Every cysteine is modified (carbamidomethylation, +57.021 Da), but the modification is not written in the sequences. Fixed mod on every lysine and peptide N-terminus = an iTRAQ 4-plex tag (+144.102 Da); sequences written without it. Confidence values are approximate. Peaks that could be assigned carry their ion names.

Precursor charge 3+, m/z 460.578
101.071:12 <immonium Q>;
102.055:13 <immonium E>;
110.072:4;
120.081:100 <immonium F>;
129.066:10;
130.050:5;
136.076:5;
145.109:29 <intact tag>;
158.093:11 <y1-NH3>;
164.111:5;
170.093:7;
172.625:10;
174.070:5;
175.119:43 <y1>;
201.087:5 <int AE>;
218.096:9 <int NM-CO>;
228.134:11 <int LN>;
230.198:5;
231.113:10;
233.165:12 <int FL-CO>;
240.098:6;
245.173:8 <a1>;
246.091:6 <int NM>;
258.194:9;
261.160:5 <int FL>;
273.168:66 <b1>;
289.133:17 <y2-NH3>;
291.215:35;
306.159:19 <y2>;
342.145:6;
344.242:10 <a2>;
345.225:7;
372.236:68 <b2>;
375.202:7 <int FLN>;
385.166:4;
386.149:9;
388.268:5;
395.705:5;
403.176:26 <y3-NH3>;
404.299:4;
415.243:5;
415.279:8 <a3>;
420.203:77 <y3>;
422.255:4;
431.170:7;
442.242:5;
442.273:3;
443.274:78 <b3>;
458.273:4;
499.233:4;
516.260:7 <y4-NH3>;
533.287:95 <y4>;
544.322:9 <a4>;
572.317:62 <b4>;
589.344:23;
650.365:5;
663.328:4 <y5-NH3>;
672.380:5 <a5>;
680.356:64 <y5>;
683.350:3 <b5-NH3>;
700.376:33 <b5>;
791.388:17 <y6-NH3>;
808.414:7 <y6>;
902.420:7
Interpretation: QVAEQFLNMR
Certainty: almost certain
Close rivals: none
Modified residues: only the fixed ones
Molecular formula: C57[13C]3H98N17[15N]O17S
Calculated monoisotopic mass: 1378.7149 Da
Intensity explained: 81%
Protein: Cytochrome b-c1 complex subunit 2, mitochondrial (Uqcrc2, Q9DB77)
Residues whose order the peaks leave open: none

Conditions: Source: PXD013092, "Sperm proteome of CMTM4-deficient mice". Sample species: Mus musculus. The sample: material: sperm; itraq mix: Cmtm4 knockout and wild type. Digestion of the proteins employed trypsin. Measurements were performed with Q Exactive as the instrument.